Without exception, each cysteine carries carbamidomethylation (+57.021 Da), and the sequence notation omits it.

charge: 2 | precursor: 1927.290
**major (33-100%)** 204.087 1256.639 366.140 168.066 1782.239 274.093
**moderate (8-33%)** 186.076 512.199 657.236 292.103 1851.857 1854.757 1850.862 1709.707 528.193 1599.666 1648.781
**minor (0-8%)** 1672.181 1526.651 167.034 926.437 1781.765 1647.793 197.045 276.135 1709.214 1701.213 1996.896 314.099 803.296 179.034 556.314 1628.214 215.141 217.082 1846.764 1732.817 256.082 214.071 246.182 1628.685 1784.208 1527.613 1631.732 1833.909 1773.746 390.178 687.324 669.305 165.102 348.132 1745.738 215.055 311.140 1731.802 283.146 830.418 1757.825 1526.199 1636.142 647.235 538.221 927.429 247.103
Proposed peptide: none found
Neutral mass: 3852.565 Da

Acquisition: Organism(s): Homo sapiens. Digestion protease: trypsin. Instrument of acquisition: Orbitrap Fusion.